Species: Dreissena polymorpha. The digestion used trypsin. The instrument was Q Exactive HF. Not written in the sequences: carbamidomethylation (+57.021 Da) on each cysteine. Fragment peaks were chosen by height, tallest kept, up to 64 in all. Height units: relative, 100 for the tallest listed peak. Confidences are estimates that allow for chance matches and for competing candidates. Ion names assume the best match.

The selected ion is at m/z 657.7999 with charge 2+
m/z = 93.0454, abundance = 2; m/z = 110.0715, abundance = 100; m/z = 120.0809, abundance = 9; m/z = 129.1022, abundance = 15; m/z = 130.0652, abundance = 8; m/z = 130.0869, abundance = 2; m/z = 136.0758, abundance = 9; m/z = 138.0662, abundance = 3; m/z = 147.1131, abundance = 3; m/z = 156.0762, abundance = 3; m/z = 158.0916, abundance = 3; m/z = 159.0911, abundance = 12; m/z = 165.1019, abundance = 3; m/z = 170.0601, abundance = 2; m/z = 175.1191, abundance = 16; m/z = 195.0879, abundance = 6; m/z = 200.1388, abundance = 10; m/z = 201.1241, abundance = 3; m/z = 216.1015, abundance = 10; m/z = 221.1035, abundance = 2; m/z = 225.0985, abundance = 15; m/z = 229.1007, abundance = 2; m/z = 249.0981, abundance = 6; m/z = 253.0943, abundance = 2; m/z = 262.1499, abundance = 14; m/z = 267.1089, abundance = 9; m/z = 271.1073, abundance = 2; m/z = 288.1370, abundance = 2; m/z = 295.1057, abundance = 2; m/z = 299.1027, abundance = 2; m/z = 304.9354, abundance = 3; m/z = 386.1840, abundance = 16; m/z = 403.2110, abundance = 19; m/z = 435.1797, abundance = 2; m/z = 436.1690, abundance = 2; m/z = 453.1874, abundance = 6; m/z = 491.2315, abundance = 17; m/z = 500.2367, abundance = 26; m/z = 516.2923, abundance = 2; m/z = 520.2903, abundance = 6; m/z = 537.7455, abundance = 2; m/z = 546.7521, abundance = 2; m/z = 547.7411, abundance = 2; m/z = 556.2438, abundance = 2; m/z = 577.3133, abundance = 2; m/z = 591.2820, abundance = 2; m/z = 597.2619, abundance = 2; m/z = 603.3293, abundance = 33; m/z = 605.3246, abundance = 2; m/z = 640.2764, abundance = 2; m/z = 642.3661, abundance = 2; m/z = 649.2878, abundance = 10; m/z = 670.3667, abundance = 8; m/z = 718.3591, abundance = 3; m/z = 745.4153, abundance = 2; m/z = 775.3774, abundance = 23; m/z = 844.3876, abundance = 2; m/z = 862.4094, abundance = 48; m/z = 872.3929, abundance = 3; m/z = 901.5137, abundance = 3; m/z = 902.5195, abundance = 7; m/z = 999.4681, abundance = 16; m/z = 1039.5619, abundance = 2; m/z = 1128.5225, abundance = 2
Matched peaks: immonium H at 110.0715; y1-17 at 158.0916; immonium W at 159.0911; y1 at 175.1191; internal-SI at 201.1241; internal-HS at 225.0985; internal-PM at 229.1007; internal-EH-18 at 249.0981; internal-EH at 267.1089; a2 at 288.1370; y3-17 at 386.1840; y3 at 403.2110; b3-18 at 435.1797; b3 at 453.1874; y9-18(2+) at 491.2315; y9(2+) at 500.2367; y4 at 516.2923; y10-17(2+) at 556.2438; y5 at 603.3293; prec-17(2+) at 649.2878; y6 at 718.3591; y7 at 775.3774; y8-18 at 844.3876; y8 at 862.4094; y9 at 999.4681; y10 at 1128.5225
ID: WEHSGDSIPMR, secure, 99%
Formula: C56H83N17O18S
Theoretical neutral mass: 1313.5823 Da
Bond coverage: 9 of 10
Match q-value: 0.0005
Organism: Dreissena polymorpha
Stretches of unproven order: P9-M10